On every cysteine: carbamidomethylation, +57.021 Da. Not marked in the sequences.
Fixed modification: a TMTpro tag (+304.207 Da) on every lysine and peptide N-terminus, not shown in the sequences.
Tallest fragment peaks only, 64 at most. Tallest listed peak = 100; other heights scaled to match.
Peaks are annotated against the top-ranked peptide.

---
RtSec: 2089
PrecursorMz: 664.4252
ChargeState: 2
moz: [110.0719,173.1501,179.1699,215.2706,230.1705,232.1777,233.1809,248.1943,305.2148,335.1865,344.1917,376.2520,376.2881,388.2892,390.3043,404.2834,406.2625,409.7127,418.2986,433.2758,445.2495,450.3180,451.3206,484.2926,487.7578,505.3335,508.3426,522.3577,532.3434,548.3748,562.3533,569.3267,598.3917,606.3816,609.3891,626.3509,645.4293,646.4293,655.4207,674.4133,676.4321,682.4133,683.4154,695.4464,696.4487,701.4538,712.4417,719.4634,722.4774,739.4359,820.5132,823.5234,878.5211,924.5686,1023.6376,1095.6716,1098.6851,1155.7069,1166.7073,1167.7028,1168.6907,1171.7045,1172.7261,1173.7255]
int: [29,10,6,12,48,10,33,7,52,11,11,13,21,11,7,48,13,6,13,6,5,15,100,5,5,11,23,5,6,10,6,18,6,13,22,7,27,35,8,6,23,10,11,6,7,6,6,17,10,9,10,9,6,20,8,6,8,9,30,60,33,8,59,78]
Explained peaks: {"451.3206": "y1", "508.3426": "y2", "609.3891": "y3", "722.4774": "y4", "823.5234": "y5", "924.5686": "y6", "404.2834": "b1", "505.3335": "b2", "606.3816": "b3", "719.4634": "b4", "820.5132": "b5", "701.4538": "b4-H2O", "376.2881": "a1", "655.4207": "parent-H2O++", "305.2148": "cleaved tag"}
Candidate: VTTLTGK (prob. 99%)
Modifications: only the fixed ones
Monoisotopic mass: 1326.8368 Da
Source protein: Dual specificity protein phosphatase 19 (DUSP19, Q8WTR2)
Protein positions: 23-29
Order not fixed by the main ion series: none

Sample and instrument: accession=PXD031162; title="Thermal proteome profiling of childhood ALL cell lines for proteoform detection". Sample: Homo sapiens. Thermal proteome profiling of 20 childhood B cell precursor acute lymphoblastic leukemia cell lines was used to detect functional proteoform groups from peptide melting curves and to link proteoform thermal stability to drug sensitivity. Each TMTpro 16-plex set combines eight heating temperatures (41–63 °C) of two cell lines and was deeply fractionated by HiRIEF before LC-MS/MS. Sample conditions: material: cells; health: childhood B cell precursor acute lymphoblastic leukemia; extract: soluble protein after heat treatment; fraction: 57. Cleavage enzyme: trypsin. Setup: Q Exactive HF, HCD.